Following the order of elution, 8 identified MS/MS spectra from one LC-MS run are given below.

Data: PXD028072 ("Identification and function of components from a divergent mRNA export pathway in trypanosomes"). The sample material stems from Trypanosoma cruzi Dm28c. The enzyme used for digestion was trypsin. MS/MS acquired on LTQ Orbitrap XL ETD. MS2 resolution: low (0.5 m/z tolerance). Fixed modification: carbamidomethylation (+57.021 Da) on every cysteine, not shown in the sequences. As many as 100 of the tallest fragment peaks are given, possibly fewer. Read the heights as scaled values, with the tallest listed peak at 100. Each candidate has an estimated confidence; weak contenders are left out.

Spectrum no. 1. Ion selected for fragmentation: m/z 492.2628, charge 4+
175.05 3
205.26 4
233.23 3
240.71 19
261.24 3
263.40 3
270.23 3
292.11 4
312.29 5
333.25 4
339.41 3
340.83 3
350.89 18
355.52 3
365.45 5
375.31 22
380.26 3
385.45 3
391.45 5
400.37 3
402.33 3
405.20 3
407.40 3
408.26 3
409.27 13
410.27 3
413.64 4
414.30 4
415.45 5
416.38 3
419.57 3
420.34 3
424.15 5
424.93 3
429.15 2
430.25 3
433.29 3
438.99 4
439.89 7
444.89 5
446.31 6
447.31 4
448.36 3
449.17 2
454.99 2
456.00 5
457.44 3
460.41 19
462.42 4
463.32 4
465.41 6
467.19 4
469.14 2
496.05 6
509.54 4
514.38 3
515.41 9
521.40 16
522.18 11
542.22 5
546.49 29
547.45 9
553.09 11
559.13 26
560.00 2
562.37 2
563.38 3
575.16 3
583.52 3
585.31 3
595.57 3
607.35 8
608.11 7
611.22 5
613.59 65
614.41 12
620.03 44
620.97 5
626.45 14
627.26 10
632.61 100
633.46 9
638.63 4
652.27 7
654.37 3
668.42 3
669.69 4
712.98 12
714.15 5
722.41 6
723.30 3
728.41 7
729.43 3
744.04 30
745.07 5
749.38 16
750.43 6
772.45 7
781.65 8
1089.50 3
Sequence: AGYLHSVFTIKPGDAPHR (secure, 99%)
Calculated monoisotopic mass: 1965.0221 Da
Explained peaks: 632.61 [y(17)^3+] | 613.59 [y(16)^3+] | 620.03 [y(11)^2+] | 744.04 [b(14)^2+] | 546.49 [y(10)^2+] | 559.13 [y(15)^3+] | 375.31 [y(7)^2+] | 240.71 [y(4)^2+] | 521.40 [y(14)^3+] | 749.38 [y(7)] | 409.27 [y(3)] | 712.98 [y(13)^2+] | 781.65 [y(14)^2+] | 728.41 [b(7)] | 652.27 [y(6)] | 750.43 [y(7) isotope] | 312.29 [y(2)] | 542.22 [b(5)] | 292.11 [b(3)] | 175.05 [y(1)] | 410.27 [y(3) isotope] | 729.43 [b(7) isotope] | 405.20 [b(4)]

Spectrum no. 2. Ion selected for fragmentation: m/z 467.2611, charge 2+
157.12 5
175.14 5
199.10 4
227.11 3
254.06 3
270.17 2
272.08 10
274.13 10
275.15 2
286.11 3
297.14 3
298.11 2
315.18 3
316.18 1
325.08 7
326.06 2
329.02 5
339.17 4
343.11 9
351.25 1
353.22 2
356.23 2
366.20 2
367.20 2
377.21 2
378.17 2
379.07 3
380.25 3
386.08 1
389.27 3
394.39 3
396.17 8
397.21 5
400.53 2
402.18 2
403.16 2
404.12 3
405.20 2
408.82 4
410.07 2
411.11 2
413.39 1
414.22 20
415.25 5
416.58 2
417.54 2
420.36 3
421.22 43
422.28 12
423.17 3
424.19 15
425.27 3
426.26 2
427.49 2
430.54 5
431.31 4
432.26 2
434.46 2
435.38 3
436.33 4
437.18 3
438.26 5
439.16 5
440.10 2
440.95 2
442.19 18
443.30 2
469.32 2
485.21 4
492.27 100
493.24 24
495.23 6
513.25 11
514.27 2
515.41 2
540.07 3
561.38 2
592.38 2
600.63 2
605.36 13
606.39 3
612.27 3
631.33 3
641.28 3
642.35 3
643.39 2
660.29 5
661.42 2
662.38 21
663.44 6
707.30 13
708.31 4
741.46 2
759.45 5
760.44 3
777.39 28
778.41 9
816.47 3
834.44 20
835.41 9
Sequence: VGDGLAFVR (secure, 99%)
Calculated monoisotopic mass: 932.5080 Da
Explained peaks: 492.27 [y(4)] | 421.22 [y(3)] | 777.39 [y(7)] | 493.24 [y(4) isotope] | 662.38 [y(6)] | 834.44 [y(8)] | 414.22 [a(5)] | 442.19 [b(5)] | 424.19 [b(5)-18] | 605.36 [y(5)] | 422.28 [y(3) isotope] | 513.25 [b(6)] | 272.08 [b(3)] | 274.13 [y(2)] | 778.41 [y(7) isotope] | 835.41 [y(8) isotope] | 663.44 [y(6) isotope] | 495.23 [b(6)-18] | 175.14 [y(1)] | 660.29 [b(7)] | 606.39 [y(5) isotope] | 425.27 [b(5)-18 isotope] | 642.35 [b(7)-18] | 816.47 [y(8)-18] | 254.06 [b(3)-18] | 514.27 [b(6) isotope] | 741.46 [b(8)-18] | 661.42 [b(7) isotope] | 443.30 [b(5) isotope]

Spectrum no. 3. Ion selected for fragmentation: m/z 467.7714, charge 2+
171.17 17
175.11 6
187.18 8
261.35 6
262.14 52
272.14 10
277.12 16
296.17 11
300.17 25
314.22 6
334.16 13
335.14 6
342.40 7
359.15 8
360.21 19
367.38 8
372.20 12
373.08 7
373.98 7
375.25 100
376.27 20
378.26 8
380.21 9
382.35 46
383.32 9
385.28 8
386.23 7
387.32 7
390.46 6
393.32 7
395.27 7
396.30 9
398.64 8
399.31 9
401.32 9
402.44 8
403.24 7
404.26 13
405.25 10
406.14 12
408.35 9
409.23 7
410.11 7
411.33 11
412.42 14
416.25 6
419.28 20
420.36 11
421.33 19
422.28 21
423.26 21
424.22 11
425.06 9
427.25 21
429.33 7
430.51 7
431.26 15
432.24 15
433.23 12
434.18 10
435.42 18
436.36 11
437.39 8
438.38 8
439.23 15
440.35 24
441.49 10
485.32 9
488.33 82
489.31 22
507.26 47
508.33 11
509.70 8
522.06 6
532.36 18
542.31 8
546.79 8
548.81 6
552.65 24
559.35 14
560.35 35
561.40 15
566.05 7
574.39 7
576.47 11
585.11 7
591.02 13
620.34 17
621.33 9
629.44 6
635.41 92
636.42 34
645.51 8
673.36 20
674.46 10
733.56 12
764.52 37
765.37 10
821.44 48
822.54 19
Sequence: LGEFLLSR (secure, 99%)
Calculated monoisotopic mass: 933.5284 Da
Explained peaks: 375.25 [y(3)] | 635.41 [y(5)] | 488.33 [y(4)] | 262.14 [y(2)] | 821.44 [y(7)] | 764.52 [y(6)] | 560.35 [b(5)] | 636.42 [y(5) isotope] | 300.17 [b(3)] | 489.31 [y(4) isotope] | 376.27 [y(3) isotope] | 673.36 [b(6)] | 822.54 [y(7) isotope] | 171.17 [b(2)] | 561.40 [b(5) isotope] | 765.37 [y(6) isotope] | 272.14 [a(3)] | 674.46 [b(6) isotope] | 542.31 [b(5)-18] | 175.11 [y(1)]

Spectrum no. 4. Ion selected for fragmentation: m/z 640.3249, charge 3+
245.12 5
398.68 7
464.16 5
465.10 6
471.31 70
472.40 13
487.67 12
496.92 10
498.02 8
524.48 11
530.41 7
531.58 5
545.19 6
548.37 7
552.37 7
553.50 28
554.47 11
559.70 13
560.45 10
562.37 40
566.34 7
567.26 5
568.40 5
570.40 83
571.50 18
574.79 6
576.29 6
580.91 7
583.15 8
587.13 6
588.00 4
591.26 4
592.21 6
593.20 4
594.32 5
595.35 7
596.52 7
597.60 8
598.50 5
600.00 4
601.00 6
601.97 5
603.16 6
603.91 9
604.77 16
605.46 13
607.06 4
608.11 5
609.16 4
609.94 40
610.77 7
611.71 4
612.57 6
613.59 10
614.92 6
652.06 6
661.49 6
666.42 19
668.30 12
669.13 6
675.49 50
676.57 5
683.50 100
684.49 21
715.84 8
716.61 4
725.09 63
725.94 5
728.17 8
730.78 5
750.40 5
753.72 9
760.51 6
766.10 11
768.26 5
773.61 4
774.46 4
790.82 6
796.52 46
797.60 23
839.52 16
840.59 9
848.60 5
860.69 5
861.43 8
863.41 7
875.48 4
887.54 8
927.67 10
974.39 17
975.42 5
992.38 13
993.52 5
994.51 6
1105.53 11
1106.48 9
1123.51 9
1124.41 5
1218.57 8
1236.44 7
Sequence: ESDM(ox)RDELMLIVPVQK (probable, 90%)
Calculated monoisotopic mass: 1917.9540 Da
Explained peaks: 683.50 [y(6)] | 570.40 [y(5)] | 471.31 [y(4)] | 725.09 [b(12)^2+] | 675.49 [b(11)^2+] | 796.52 [y(7)] | 609.94 [b(10)-18^2+] | 562.37 [b(9)^2+] | 797.60 [y(7) isotope] | 684.49 [y(6) isotope] | 666.42 [y(6)-17 or b(11)-18^2+] | 571.50 [y(5) isotope] | 974.39 [b(8)-18] | 472.40 [y(4) isotope] | 992.38 [b(8)] | 487.67 [b(8)-18^2+] | 927.67 [y(8)] | 496.92 [b(8)^2+] | 1123.51 [b(9)] | 715.84 [b(12)-18^2+] | 1218.57 [b(10)-18] | 1236.44 [b(10)] | 552.37 [y(5)-18] | 750.40 [b(6)] | 1124.41 [b(9) isotope] | 993.52 [b(8) isotope]

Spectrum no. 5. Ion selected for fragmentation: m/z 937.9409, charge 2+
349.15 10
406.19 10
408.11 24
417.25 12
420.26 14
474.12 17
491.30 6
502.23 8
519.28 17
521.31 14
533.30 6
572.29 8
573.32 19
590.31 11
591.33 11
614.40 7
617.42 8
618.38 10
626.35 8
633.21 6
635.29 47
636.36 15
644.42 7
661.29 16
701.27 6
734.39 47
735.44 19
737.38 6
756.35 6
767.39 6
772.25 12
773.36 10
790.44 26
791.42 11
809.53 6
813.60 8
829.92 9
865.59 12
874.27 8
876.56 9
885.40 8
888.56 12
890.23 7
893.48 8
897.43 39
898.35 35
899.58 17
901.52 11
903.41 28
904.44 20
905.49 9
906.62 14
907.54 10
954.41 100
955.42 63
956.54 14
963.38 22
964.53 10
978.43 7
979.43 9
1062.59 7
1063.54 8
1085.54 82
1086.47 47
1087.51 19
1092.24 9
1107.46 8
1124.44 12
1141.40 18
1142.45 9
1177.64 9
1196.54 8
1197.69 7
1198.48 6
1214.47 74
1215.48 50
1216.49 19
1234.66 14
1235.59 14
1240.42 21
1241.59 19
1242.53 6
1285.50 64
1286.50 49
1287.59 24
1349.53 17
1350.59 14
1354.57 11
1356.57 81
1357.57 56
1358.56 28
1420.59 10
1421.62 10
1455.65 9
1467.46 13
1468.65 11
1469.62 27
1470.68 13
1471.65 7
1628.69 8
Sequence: GYGQIAAEMGYVNLCTK (secure, 99%)
Calculated monoisotopic mass: 1873.8703 Da
Explained peaks: 954.41 [y(8)] | 1085.54 [y(9)] | 1356.57 [y(12)] | 1214.47 [y(10)] | 1285.50 [y(11)] | 955.42 [y(8) isotope] | 1357.57 [y(12) isotope] | 1215.48 [y(10) isotope] | 1286.50 [y(11) isotope] | 635.29 [y(5)] | 734.39 [y(6)] | 1086.47 [y(9) isotope] | 897.43 [y(7)] | 903.41 [b(9)-18] | 1469.62 [y(13)] | 790.44 [b(8) or y(14)-18^2+] | 408.11 [y(3)] | 1240.42 [b(12)] | 904.44 [b(9)-18 isotope] | 1241.59 [b(12) isotope] | 1141.40 [b(11)] | 519.28 [b(5)] | 661.29 [b(7)] | 636.36 [y(5) isotope] | 521.31 [y(4)] | 1470.68 [y(13) isotope] | 772.25 [b(8)-18] | 1124.44 [b(11)-17] | 590.31 [b(6)] | 1354.57 [b(13)] | 406.19 [b(4)] | 1142.45 [b(11) isotope] | 1196.54 [y(10)-18] | 502.23 [b(5)-17] | 572.29 [b(6)-18] | 1197.69 [y(10)-18 isotope] | 978.43 [b(10)] | 491.30 [a(5)] | 633.21 [a(7)]

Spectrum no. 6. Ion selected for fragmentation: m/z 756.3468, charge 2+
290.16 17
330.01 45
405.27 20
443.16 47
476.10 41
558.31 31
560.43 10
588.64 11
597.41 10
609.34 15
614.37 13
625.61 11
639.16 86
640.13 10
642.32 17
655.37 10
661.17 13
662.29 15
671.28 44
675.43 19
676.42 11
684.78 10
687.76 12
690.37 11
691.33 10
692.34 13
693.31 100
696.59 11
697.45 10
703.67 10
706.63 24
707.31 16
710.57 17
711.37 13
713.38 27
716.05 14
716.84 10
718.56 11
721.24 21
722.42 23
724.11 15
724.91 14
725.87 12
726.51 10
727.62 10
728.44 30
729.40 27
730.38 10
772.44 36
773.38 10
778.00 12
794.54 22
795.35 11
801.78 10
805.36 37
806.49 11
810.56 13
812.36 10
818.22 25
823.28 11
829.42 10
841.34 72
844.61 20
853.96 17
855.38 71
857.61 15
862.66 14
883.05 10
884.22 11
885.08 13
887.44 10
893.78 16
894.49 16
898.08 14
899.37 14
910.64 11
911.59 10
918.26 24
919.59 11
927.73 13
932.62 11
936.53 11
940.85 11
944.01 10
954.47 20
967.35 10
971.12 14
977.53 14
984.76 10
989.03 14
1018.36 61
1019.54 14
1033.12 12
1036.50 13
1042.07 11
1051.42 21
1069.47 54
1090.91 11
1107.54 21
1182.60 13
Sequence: (ac)-TDAIDLTTYADDR (secure, 99%)
Calculated monoisotopic mass: 1510.6787 Da
Explained peaks: 639.16 [y(5)] | 841.34 [y(7)] | 855.38 [b(8)-18] | 1018.36 [b(9)-18] | 1069.47 [y(9)] | 443.16 [b(4)] | 330.01 [b(3)] | 671.28 [b(6)] | 476.10 [y(4)] | 772.44 [b(7)] | 558.31 [b(5)] | 1107.54 [b(10)] | 1051.42 [y(9)-18] | 954.47 [y(8)] | 405.27 [y(3)] | 290.16 [y(2)] | 1019.54 [b(9)-18 isotope] | 1036.50 [b(9)] | 1182.60 [y(10)] | 640.13 [y(5) isotope] | 773.38 [b(7) isotope]

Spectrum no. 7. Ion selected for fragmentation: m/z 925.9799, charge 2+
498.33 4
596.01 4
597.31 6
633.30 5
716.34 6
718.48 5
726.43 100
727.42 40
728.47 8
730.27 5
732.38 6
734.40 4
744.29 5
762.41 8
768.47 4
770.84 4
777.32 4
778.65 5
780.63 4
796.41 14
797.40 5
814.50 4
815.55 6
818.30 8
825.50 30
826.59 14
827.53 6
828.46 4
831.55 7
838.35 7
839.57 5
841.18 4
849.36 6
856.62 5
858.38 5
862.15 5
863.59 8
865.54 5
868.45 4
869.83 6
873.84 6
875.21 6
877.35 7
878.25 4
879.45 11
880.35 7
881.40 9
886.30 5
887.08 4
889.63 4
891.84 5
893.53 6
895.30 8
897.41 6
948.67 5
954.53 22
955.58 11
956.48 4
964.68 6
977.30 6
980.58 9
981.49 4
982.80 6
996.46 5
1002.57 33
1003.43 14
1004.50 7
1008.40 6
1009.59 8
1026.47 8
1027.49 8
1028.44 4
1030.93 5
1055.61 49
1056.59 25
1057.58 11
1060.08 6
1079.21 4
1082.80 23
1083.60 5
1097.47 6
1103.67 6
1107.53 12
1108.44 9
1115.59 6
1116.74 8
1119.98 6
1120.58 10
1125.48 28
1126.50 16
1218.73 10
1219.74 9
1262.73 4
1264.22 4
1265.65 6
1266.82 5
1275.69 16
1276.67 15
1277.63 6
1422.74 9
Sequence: VAEEFGYTEVPILDLR (secure, 99%)
Calculated monoisotopic mass: 1849.9462 Da
Explained peaks: 726.43 [y(6)] | 1055.61 [y(9)] | 727.42 [y(6) isotope] | 825.50 [y(7)] | 1125.48 [b(10)] | 1056.59 [y(9) isotope] | 954.53 [y(8)] | 1126.50 [b(10) isotope] | 1275.69 [y(11)] | 1276.67 [y(11) isotope] | 796.41 [b(7)] | 826.59 [y(7) isotope] | 1107.53 [b(10)-18] | 879.45 [b(8)-18] | 955.58 [y(8) isotope] | 1218.73 [y(10)] | 1108.44 [b(10)-18 isotope] | 1422.74 [y(12)] | 1219.74 [y(10) isotope] | 1026.47 [b(9)] | 880.35 [b(8)-18 isotope] | 897.41 [b(8)] | 1008.40 [b(9)-18] | 797.40 [b(7) isotope] | 633.30 [b(6)] | 498.33 [y(4)-18]

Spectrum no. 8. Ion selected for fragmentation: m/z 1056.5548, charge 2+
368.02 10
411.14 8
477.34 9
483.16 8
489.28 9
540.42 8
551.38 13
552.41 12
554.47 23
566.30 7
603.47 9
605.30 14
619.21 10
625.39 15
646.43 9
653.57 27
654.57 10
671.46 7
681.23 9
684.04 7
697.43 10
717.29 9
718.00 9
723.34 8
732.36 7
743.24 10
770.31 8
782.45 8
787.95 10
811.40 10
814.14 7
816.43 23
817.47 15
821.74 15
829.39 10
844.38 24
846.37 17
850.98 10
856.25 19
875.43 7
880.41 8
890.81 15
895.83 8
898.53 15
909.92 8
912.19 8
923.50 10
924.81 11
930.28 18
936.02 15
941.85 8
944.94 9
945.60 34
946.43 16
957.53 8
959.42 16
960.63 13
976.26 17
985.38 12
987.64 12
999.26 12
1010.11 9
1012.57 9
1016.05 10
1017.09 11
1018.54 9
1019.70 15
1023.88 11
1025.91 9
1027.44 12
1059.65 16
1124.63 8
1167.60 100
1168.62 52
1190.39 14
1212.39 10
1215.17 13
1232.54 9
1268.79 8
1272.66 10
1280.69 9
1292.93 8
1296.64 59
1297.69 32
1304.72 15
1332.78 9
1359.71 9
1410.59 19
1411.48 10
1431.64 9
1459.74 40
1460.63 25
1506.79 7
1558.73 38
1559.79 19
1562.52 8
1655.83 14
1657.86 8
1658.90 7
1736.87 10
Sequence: GAAAALVVYELPLYETFER (secure, 98%)
Calculated monoisotopic mass: 2111.0939 Da
Explained peaks: 1167.60 [y(9)] | 1296.64 [y(10)] | 1168.62 [y(9) isotope] | 1459.74 [y(11)] | 1558.73 [y(12)] | 945.60 [b(10)] | 1297.69 [y(10) isotope] | 1460.63 [y(11) isotope] | 844.38 [y(6)] | 554.47 [b(7)] | 816.43 [b(9)] | 1559.79 [y(12) isotope] | 946.43 [b(10) isotope] | 625.39 [a(8)] | 817.47 [b(9) isotope] | 829.39 [y(13)^2+] | 1431.64 [b(14)] | 681.23 [y(5)] | 1268.79 [b(13)] | 1657.86 [y(13)] | 957.53 [y(7)] | 1658.90 [y(13) isotope]